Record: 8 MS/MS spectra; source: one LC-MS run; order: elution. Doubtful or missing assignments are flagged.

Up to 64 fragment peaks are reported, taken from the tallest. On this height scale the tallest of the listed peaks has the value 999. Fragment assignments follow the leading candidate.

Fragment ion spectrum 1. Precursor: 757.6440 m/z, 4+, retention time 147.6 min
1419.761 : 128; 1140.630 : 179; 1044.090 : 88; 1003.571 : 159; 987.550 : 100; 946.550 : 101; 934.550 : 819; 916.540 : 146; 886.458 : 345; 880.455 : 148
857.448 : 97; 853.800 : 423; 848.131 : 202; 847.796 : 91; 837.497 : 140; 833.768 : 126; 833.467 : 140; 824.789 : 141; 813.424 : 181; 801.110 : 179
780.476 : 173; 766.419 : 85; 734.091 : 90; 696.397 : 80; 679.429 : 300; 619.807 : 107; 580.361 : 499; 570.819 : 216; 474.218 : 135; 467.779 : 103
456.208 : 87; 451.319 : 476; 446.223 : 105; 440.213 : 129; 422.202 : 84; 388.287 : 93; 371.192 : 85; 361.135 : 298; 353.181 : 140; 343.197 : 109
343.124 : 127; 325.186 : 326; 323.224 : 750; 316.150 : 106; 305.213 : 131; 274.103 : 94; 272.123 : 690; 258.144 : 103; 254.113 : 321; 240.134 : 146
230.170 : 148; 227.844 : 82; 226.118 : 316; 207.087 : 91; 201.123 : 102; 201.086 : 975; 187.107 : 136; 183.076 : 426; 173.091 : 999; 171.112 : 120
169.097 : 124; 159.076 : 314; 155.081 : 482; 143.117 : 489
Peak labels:
451.319	y1 +K(+304.21)
580.361	y2 +E
679.429	y3 +V
780.476	y4 +T
837.497	y5 +G
934.550	y6 +P
467.779	y6^2
619.807	y8^2 +HS(+79.97)
833.467	b6
916.540	y6-18
1003.571	y7-98
1140.630	y8-98
570.819	y8-98^2
240.134	int(AVS-18)
258.144	int(AVS)
274.103	int(ASD)
316.150	int(SDI)
353.181	int(LQE-18)
361.135	int(SASD)
371.192	int(LQE)
305.213	cleaved tag
Best match: (+304.21)-EAAVSASDILQESAIHS(+79.97)PGTVEK(+304.21)
Certainty: 90%
Molecular formula: C115[13C]14H214N29[15N]4O47P; Precursor error: +0.3 ppm; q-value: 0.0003; Species: Homo sapiens; Residues the ladder does not order: E1-A6, S7-I15, H16-S17

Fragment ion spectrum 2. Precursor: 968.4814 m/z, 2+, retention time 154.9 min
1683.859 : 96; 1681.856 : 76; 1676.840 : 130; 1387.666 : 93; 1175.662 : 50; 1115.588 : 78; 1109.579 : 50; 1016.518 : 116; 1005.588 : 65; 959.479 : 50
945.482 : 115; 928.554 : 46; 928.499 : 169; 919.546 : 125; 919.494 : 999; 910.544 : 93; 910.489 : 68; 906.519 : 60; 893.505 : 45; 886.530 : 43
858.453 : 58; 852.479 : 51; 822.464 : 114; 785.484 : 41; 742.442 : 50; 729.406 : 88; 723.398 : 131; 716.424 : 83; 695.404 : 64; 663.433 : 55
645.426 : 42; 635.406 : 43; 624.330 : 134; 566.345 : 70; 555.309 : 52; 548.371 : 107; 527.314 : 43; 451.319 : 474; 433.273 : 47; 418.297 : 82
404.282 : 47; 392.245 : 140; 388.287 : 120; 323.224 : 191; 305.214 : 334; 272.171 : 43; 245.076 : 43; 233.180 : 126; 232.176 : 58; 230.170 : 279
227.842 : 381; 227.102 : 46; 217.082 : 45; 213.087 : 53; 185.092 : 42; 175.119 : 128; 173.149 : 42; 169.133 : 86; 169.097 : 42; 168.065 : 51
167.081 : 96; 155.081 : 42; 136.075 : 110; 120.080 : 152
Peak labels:
451.319	y1 +K(+304.21)
566.345	y2 +D
729.406	y3 +Y
858.453	y4 +E
945.482	y5 +S
1016.518	y6 +A
1115.588	y7 +V
392.245	b1 +(+304.21)-S
555.309	b2 +Y
624.330	b3-98
723.398	b4-98
822.464	b5-98
893.505	b6-98
1109.579	b8-98
1387.666	b10-98
527.314	a2
919.494	precursor-98^2
959.479	precursor-18^2
217.082	int(SE)
136.075	imm(Y)
305.214	cleaved tag
Best match: (+304.21)-SYS(+79.97)VVASEYDK(+304.21)
Certainty: 99%
Molecular formula: C71[13C]14H133N14[15N]4O30P; Precursor error: -2.1 ppm; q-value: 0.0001; Species: Homo sapiens; Residues the ladder does not order: S3-V4

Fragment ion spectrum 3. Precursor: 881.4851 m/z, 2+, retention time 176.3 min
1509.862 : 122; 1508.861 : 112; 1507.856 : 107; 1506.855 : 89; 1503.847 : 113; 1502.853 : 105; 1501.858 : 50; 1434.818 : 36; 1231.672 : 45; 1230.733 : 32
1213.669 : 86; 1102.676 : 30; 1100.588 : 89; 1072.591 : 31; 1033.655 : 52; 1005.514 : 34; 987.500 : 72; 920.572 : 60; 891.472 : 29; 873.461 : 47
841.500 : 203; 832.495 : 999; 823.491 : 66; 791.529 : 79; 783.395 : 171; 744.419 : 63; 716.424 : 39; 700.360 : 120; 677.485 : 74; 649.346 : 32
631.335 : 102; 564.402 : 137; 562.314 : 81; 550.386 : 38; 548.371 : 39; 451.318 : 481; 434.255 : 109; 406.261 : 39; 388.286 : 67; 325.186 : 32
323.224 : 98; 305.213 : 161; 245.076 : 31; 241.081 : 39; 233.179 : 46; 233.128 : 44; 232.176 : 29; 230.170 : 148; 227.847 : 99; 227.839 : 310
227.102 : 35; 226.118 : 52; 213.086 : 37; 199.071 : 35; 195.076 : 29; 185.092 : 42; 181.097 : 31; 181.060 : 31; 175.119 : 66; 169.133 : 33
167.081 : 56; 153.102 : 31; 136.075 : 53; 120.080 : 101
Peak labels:
451.318	y1 +K(+304.21)
564.402	y2 +I
677.485	y3 +L
791.529	y4 +N
920.572	y5 +E
1033.655	y6 +L
434.255	b1 +(+304.21)-E
562.314	b2 +Q
1102.676	y7-98
1230.733	y8-98
631.335	b3-98
744.419	b4-98
873.461	b5-98
987.500	b6-98
1100.588	b7-98
1213.669	b8-98
406.261	a1
832.495	precursor-98^2
305.213	cleaved tag
Best match: (+304.21)-EQS(+79.97)LENLIK(+304.21)
Certainty: 99%
Molecular formula: C62[13C]14H131N14[15N]4O26P; Precursor error: -0.8 ppm; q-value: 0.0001; Species: Homo sapiens; Residues the ladder does not order: none

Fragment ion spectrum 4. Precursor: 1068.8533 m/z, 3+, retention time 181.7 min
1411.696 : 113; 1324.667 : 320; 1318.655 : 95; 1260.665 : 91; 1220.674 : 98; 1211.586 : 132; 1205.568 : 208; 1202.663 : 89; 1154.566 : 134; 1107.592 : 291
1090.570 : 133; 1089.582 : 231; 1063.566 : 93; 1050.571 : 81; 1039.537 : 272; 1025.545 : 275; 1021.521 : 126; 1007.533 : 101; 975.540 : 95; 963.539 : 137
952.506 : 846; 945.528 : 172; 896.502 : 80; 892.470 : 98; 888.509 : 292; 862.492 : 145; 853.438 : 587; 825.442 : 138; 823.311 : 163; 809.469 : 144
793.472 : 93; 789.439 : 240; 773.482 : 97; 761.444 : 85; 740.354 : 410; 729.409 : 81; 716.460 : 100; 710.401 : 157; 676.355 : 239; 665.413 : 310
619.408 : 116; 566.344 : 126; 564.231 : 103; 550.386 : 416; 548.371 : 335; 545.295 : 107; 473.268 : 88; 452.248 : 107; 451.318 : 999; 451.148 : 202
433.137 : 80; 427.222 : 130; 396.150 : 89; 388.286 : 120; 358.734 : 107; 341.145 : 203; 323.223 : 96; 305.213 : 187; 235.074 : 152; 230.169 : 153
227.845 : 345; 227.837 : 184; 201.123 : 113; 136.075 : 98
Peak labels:
451.318	y1 +K(+304.21)
550.386	y2 +V
665.413	y3 +D
793.472	y4 +Q
1205.568	y8
1318.655	y9 +L
452.248	b1 +(+304.21)-M(+15.99)
740.354	b4 +SSN
853.438	b5 +I
952.506	b6 +V
1039.537	b7 +S
862.492	y5-98
963.539	y6-98
1050.571	y7-98
1107.592	y8-98
1220.674	y9-98
676.355	b4-64
789.439	b5-64
888.509	b6-64
975.540	b7-64
1021.521	b7-18
1089.582	b8-64
825.442	a5
201.123	int(IS)
235.074	int(SM(+15.99))
451.148	int(SM(+15.99)TD)
305.213	cleaved tag
Best match: (+304.21)-M(+15.99)SSNIVSNGISM(+15.99)TDILGSTS(+79.97)QDVK(+304.21)
Certainty: 85%
Molecular formula: C117[13C]14H225N30[15N]4O51PS2; Precursor error: -6.5 ppm; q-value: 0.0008; Species: Homo sapiens; Residues the ladder does not order: S2-N4, N8-I15, G17-S20

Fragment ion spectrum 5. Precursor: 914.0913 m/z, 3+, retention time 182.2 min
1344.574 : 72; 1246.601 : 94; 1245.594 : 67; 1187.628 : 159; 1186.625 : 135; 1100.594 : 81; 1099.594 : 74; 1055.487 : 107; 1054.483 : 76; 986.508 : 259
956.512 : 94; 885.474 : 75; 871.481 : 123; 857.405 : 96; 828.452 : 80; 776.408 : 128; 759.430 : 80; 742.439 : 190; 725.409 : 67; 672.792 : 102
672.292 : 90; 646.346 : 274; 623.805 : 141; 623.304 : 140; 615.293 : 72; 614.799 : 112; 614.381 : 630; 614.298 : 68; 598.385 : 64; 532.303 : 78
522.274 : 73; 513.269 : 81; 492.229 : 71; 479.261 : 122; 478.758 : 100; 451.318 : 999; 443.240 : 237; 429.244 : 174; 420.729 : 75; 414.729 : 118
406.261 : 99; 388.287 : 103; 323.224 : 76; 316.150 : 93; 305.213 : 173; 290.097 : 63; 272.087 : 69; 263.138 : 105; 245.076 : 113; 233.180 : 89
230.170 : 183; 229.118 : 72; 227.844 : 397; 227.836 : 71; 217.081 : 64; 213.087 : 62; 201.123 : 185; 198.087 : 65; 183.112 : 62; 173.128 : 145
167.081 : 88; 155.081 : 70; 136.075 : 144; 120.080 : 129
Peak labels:
451.318	y1 +K(+304.21)
614.381	y2 +Y
742.439	y3 +Q
871.481	y4 +E
986.508	y5 +D
1099.594	y6 +L
1186.625	y7 +S
406.261	b1 +(+304.21)-T
857.405	b5
725.409	y3-17
532.303	b3-98
646.346	b4-98
759.430	b5-98
1054.483	b8-98
272.087	int(SSD-18)
290.097	int(SSD)
316.150	int(SDI)
136.075	imm(Y)
305.213	cleaved tag
1100.594	y6+i
1187.628	y7+i
Best match: (+304.21)-TGS(+79.97)NIS(+79.97)GASSDISLDEQYK(+304.21)
Certainty: 98%
Molecular formula: C97[13C]14H182N24[15N]4O47P2; Precursor error: -0.6 ppm; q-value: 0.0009; Species: Homo sapiens; Residues the ladder does not order: G2-I5, S6-I12

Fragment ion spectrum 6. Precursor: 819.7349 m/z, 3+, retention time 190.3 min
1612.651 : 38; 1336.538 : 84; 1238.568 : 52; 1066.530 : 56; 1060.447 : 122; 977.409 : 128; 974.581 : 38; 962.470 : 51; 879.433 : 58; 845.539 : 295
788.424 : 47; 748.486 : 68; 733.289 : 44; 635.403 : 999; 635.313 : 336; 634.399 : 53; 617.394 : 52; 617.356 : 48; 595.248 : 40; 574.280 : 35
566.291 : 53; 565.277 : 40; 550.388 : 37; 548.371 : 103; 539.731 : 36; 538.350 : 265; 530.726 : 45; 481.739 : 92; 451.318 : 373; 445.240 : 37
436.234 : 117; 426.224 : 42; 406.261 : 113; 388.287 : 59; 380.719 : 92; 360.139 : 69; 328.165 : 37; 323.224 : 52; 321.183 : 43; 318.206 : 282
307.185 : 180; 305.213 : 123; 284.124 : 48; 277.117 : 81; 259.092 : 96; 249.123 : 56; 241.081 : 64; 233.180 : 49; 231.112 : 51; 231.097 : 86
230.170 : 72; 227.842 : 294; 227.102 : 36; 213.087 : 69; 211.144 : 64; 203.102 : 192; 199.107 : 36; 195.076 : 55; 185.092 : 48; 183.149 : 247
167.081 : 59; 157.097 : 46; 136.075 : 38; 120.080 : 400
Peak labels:
451.318	y1 +K(+304.21)
538.350	y2 +S
635.403	y3 +P
318.206	y3^2
748.486	y4 +L
845.539	y5 +P
974.581	y6 +E
406.261	b1 +(+304.21)-T
566.291	b2 +C(+57.02)
733.289	b3 +S(+79.97)
977.409	b5 +PF
1336.538	b8 +TEE
1612.651	b10 +FE
617.394	y3-18
635.313	b3-98
879.433	b5-98
1060.447	b6-18
1238.568	b8-98
157.097	int(PS-28)
167.081	int(PS-18)
183.149	int(PL-28)
185.092	int(PS)
199.107	int(EP-28)
203.102	int(TE-28)
211.144	int(PL)
213.087	int(TE-18)
227.102	int(EP)
231.097	int(TE)
231.112	int(FT-18)
241.081	int(EE-18)
249.123	int(FT)
259.092	int(EE)
277.117	int(EF)
360.139	int(TEE)
120.080	imm(F)
305.213	cleaved tag
Best match: (+304.21)-TC(+57.02)S(+79.97)PFTEEFEPLPSK(+304.21)
Certainty: 99%
Molecular formula: C95[13C]14H168N19[15N]4O36PS; Precursor error: -0.1 ppm; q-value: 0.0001; Species: Homo sapiens; Residues the ladder does not order: P4-F5, T6-E8

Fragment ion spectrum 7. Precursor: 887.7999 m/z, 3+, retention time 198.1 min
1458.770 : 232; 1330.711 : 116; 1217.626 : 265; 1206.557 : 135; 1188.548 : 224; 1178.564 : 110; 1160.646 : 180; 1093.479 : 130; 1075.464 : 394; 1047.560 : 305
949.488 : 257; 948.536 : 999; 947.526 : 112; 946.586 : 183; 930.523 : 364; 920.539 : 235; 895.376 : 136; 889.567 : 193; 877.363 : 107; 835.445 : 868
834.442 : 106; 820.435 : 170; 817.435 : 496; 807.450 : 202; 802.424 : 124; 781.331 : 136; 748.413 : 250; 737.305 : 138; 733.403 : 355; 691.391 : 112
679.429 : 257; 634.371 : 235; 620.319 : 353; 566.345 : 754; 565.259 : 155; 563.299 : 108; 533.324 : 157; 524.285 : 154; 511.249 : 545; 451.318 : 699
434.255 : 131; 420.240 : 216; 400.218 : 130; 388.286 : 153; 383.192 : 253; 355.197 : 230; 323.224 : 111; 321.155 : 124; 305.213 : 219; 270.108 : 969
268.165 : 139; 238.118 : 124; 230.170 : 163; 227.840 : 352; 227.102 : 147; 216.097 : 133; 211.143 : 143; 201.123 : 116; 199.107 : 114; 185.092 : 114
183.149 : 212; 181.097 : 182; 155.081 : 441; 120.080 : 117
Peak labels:
451.318	y1 +K(+304.21)
566.345	y2 +D
679.429	y3 +I
889.567	y5 +PL
946.586	y6 +G
434.255	b1 +(+304.21)-E
563.299	b2 +E
620.319	b3 +G
733.403	b4 +L
820.435	b5 +S
1047.560	b7 +QV
1160.646	b8 +L
802.424	b5-18
1330.711	b10-18
268.165	int(GPL)
305.213	cleaved tag
Best match: (+304.21)-EEGLSQVLSTAS(+79.97)EGPLIDK(+304.21)
Certainty: 65%
Other contenders: (+304.21)-EEGLSQVLS(+79.97)TASEGPLIDK(+304.21) (prob. 20%); (+304.21)-EEGLSQVLST(+79.97)ASEGPLIDK(+304.21) (prob. 15%)
Species: Homo sapiens

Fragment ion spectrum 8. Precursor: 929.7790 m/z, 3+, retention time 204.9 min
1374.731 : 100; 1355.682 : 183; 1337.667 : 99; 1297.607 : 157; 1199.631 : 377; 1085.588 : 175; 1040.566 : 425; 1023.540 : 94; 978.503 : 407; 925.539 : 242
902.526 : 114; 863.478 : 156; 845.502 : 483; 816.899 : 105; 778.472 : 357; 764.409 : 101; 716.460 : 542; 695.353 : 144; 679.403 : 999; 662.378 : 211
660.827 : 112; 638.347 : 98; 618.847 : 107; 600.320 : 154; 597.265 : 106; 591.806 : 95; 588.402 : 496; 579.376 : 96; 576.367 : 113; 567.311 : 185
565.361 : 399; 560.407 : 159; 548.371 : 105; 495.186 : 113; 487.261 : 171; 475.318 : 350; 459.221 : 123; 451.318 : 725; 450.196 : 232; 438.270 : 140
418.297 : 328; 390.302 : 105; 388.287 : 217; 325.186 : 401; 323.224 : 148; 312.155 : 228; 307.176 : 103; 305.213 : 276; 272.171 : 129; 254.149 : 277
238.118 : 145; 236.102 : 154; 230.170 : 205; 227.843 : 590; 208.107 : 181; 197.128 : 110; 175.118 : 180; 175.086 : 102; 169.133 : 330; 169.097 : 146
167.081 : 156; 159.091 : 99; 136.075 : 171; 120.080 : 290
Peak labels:
451.318	y1 +K(+304.21)
565.361	y2 +N
679.403	y3 +N
778.472	y4 +V
925.539	y5 +F
1040.566	y6 +D
618.847	y8^2 +PV
418.297	b1 +(+304.21)-L
475.318	b2 +G
588.402	b3 +L
716.460	b4 +Q
845.502	b5 +E
902.526	b6 +G
1297.607	b9 +S(+79.97)NN
662.378	y3-17
1023.540	y6-17
1085.588	b8-98
1199.631	b9-98
390.302	a1
560.407	a3
169.133	int(PV-28)
197.128	int(PV)
312.155	int(PVD)
459.221	int(PVDF)
120.080	imm(F)
305.213	cleaved tag
Best match: (+304.21)-LGLQEGS(+79.97)NNSS(+79.97)PVDFVNNK(+304.21)
Certainty: 90%
Other contenders: (+304.21)-LGLQEGS(+79.97)NNS(+79.97)SPVDFVNNK(+304.21) (prob. 5%)
Molecular formula: C101[13C]14H187N27[15N]4O44P2; Precursor error: -0.8 ppm; Species: Homo sapiens; Residues the ladder does not order: S7-N9, S10-S11, P12-V13

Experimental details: Source species: Homo sapiens. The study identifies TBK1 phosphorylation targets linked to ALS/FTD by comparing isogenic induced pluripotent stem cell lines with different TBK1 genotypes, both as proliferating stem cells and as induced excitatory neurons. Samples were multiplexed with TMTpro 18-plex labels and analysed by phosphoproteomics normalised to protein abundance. Digestion protease: trypsin. The experiment used HCD for fragmentation.